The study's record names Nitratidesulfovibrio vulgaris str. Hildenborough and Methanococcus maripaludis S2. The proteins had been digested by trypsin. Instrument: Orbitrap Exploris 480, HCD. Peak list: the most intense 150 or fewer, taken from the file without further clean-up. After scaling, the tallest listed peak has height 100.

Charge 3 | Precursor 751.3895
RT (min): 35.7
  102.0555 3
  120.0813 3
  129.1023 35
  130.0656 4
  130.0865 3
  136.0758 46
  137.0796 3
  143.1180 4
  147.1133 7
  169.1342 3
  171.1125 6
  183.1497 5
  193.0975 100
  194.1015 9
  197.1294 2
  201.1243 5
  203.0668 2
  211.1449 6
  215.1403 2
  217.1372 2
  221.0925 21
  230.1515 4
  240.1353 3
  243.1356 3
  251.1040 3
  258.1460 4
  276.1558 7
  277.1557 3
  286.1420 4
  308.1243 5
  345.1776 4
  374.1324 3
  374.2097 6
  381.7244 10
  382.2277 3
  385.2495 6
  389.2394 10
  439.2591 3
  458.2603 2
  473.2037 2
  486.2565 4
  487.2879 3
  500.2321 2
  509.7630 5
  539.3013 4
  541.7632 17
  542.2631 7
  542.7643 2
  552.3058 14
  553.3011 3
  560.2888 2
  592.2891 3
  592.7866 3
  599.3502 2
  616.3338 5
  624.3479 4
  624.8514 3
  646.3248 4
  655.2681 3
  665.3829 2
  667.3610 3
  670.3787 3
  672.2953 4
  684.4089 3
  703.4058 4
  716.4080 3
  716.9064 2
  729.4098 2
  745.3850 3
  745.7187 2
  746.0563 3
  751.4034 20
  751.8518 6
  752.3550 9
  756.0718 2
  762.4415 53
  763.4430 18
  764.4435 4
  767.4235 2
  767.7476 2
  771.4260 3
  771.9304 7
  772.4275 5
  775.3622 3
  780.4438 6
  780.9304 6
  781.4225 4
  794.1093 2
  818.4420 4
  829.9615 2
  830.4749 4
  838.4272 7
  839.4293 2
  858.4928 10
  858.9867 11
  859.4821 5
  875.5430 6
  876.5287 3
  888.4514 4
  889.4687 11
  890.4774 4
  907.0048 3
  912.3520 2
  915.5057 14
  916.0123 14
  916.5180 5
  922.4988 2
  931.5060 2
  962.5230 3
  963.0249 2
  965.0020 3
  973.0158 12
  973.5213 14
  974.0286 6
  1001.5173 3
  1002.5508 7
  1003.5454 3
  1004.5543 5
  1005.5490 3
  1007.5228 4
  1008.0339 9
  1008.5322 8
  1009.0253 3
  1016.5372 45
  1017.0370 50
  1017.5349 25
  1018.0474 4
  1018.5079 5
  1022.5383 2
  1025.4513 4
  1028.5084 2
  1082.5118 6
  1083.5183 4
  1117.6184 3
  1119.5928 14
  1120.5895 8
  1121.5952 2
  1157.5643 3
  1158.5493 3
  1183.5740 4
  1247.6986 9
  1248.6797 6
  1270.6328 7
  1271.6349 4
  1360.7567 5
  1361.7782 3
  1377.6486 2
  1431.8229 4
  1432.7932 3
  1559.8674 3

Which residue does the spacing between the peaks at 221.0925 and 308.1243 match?
Measured gap 87.0318 versus residue mass 87.0320: a match to serine (S).

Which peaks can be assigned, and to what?
a2	193.0975
y6	762.4415
y18²⁺ 13C	1017.0370
immonium Y	136.0758
y18²⁺	1016.5372
y1-H2O	129.1023
y18²⁺ 13C2	1017.5349
b2	221.0925
y6 13C	763.4430
y16²⁺	915.5057
y16²⁺ 13C	916.0123
y4	552.3058
y9	1119.5928
y17²⁺ 13C	973.5213
y17²⁺	973.0158
y15²⁺ 13C	858.9867
y3	389.2394
y15²⁺	858.4928
y6²⁺	381.7244
y10	1247.6986
y18-NH3²⁺	1008.0339
a2 13C	194.1015
y9 13C	1120.5895
y18-NH3²⁺ 13C	1008.5322
y1	147.1133
y2	276.1558
y13-NH3²⁺	771.9304
int PIY	374.2097
y17²⁺ 13C2	974.0286
y13²⁺	780.4438
int IP	211.1449
y16²⁺ 13C2	916.5180
y13-NH3²⁺ 13C	772.4275
y8	1004.5543
int IP-CO	183.1497
b3	308.1243
int PIYLE	616.3338
y15²⁺ 13C2	859.4821
y11	1360.7567
y2-H2O	258.1460
y2-NH3²⁺	130.0656
int LKDE	486.2565
y10²⁺	624.3479
y12	1431.8229
y18-H2O²⁺	1007.5228
y6 13C2	764.4435
p-H2O³⁺	745.3850
int EI	243.1356
y6²⁺ 13C	382.2277
int SDNG	374.1324
int IY	277.1557
y12²⁺	716.4080
y18-NH3²⁺ 13C2	1009.0253
immonium E	102.0555
y10²⁺ 13C	624.8514
immonium Y 13C	137.0796
p-H2O³⁺ 13C2	746.0563
y16-NH3²⁺	907.0048
y8 13C	1005.5490
y1-NH3	130.0865
int YS	251.1040
y13-H2O²⁺	771.4260
y13	1559.8674
y5	665.3829
b13	1377.6486
p-H2O³⁺ 13C	745.7187
y14²⁺	829.9615
int SD	203.0668
y12²⁺ 13C	716.9064
int EI-CO	215.1403
y9 13C2	1121.5952

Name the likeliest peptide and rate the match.
GYSDNGVQALKDEIPIYLEK, probability 99%

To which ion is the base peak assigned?
It is a2 at m/z 193.0975: the first 2 residues (GY), charge 1+, minus CO.

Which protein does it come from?
LL-diaminopimelate aminotransferase (dapL, Q6LX26, Methanococcus maripaludis), residues 77 to 96.

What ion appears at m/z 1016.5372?
m/z 1016.5372 is identified as y18²⁺, representing the last 18 residues (SDNGVQALKDEIPIYLEK), charge 2+.